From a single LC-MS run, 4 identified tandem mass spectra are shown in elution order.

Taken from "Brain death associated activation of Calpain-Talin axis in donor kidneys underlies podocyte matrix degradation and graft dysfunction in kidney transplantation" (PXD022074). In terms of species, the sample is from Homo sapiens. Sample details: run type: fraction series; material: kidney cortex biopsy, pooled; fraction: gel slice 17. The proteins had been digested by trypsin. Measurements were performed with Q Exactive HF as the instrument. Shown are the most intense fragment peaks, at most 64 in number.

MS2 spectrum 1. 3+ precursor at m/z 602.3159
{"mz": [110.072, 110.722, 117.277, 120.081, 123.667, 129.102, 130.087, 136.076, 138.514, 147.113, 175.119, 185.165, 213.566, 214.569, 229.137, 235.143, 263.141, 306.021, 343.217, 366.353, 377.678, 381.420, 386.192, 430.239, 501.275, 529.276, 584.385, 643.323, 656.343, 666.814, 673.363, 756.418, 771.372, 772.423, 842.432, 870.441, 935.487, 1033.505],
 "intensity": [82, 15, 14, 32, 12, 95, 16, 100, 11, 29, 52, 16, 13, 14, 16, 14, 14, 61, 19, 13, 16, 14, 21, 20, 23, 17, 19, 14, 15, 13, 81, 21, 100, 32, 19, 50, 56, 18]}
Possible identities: {"SRAVDNQVYVATASPAR": "firm"}
Molecular formula: C76H125N25O26
Fragment matches: {"y1": 175.119, "y4": 430.239, "y5": 501.275, "y7": 673.363, "y8": 772.423, "y9": 935.487, "b5": 529.276, "b6": 643.323, "b7": 771.372, "b7^2": 386.192, "b8": 870.441, "b9": 1033.505, "y7-17": 656.343, "b7-17^2": 377.678, "int. VY-28": 235.143, "int. VY": 263.141, "immonium Y": 136.076}

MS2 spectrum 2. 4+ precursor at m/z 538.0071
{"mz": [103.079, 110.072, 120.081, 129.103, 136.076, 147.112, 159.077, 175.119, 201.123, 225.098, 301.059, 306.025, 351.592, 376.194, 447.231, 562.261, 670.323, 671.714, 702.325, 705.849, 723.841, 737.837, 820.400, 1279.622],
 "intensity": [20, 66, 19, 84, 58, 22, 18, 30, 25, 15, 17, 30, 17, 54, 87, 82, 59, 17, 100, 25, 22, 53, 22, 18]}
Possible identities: {"WREEQM(ox)ERLEALDANSR": "good"}
Molecular formula: C88H141N29O32S
Fragment matches: {"y1": 175.119, "y3": 376.194, "y4": 447.231, "y5": 562.261, "b10^2": 702.325, "b11^2": 737.837}

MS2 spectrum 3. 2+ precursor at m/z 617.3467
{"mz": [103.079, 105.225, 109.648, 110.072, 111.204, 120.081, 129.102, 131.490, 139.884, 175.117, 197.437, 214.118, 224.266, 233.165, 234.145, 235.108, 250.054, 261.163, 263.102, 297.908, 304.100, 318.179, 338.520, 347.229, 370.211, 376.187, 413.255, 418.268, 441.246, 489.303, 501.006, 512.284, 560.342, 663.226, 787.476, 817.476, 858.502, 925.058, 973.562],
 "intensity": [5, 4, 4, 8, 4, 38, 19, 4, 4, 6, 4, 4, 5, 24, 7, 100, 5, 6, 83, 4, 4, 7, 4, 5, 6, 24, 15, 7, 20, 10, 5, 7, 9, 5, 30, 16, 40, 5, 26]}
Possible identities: {"DFLAGGIAAAISK": "firm"}
Molecular formula: C56H92N14O17
Fragment matches: {"y2": 234.145, "y3": 347.229, "y4": 418.268, "y5": 489.303, "y6": 560.342, "y10": 858.502, "b2": 263.102, "b3": 376.187, "y1-18": 129.102, "a2": 235.108, "int. AAA": 214.118, "immonium F": 120.081}

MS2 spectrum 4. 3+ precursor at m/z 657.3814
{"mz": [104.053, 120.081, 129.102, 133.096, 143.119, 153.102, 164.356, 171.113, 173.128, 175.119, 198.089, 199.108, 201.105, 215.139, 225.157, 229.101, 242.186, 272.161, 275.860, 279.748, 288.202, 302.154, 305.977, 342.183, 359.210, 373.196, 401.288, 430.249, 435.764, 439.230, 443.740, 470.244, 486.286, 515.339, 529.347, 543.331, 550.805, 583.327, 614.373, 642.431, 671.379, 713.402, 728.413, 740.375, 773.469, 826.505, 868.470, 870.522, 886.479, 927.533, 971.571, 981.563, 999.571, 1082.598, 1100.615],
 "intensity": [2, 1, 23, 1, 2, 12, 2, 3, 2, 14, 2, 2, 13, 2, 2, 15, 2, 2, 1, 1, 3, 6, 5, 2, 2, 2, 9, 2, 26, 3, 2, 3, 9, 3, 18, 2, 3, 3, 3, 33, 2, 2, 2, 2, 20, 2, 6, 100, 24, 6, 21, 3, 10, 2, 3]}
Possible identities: {"KLGMIAGGTGITPMLQLIR": "firm"}
Molecular formula: C87H156N24O23S2
Fragment matches: {"y1": 175.119, "y2": 288.202, "y3": 401.288, "y4": 529.347, "y5": 642.431, "y6": 773.469, "y7": 870.522, "y7^2": 435.764, "y8": 971.571, "y8^2": 486.286, "b2": 242.186, "b4": 430.249, "b5": 543.331, "b6": 614.373, "b7": 671.379, "b8": 728.413, "b10": 886.479, "b10^2": 443.740, "b11": 999.571, "b12": 1100.615, "b12^2": 550.805, "b2-17": 225.157, "b10-18": 868.470, "b11-18": 981.563, "b12-18": 1082.598, "a5": 515.339, "int. LG-28": 143.119, "int. LG": 171.113, "int. TP": 199.108, "int. PM-28": 201.105, "int. IT": 215.139, "int. PM": 229.101, "int. TGI": 272.161, "int. LGM": 302.154, "int. PML": 342.183, "int. PMLQ": 470.244, "int. PMLQL": 583.327, "immonium M": 104.053}